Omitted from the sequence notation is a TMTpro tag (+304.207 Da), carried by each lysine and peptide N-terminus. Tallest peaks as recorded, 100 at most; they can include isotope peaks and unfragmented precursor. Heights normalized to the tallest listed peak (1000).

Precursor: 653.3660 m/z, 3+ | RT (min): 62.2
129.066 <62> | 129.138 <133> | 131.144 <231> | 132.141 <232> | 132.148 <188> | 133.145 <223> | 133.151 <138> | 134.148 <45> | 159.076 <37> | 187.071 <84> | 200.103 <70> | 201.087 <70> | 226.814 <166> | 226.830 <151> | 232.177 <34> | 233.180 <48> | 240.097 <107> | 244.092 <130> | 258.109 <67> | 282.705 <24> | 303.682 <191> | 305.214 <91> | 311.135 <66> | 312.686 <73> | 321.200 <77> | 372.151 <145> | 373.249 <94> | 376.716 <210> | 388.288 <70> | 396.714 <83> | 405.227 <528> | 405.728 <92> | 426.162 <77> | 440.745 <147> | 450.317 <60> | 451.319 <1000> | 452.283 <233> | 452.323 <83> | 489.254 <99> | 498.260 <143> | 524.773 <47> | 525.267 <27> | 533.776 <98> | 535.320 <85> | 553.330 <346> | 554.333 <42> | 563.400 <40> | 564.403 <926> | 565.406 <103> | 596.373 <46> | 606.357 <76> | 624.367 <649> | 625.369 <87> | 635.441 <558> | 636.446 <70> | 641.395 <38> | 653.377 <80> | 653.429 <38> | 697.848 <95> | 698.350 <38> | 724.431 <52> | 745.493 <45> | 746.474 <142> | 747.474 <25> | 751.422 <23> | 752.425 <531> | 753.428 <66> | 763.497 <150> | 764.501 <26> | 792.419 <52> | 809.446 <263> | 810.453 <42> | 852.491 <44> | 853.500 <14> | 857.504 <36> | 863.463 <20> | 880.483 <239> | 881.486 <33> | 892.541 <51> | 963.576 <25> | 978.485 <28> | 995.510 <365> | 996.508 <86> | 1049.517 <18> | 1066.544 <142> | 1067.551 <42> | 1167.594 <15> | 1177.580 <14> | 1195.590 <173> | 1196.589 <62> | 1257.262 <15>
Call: FTAQGADAEQALK, probability 99%
Mods: only the fixed ones
Molecular formula: C74[13C]14H142N18[15N]4O27
Calculated mass: 1957.0766 Da
Intensity explained: 75%
Bond coverage: 12 of 12
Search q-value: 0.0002
Order not shown by the fragments: none
Assignments:
internal GA 129.066
reporter ion 129.138
reporter ion 131.144
reporter ion 132.141
reporter ion 132.148
reporter ion 133.145
reporter ion 133.151
reporter ion 134.148
internal AD-CO 159.076
internal AD 187.071
internal AQ 200.103
internal AE 201.087
internal EQ-H2O 240.097
internal GAD 244.092
internal EQ 258.109
y_2(2+) 282.705
tag ion 305.214
internal QGAD 372.151
y_1 451.319
b_1 452.283
y_1+i 452.323
b_2-H2O 535.320
b_2 553.330
b_2+i 554.333
y_2 564.403
y_2+i 565.406
a_3 596.373
b_3-H2O 606.357
b_3 624.367
b_3+i 625.369
y_3 635.441
y_3+i 636.446
a_4 724.431
y_4-H2O 745.493
y_4-NH3 746.474
y_4-NH3+i 747.474
b_4 752.425
b_4+i 753.428
y_4 763.497
y_4+i 764.501
b_5-NH3 792.419
b_5 809.446
b_5+i 810.453
a_6 852.491
a_6+i 853.500
b_6-NH3 863.463
b_6 880.483
b_6+i 881.486
y_5 892.541
y_6 963.576
b_7-NH3 978.485
b_7 995.510
b_7+i 996.508
b_8-NH3 1049.517
b_8 1066.544
b_8+i 1067.551
a_9 1167.594
b_9-H2O 1177.580
b_9 1195.590
b_9+i 1196.589

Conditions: Enzyme: trypsin. Acquisition was done on Orbitrap Fusion Lumos.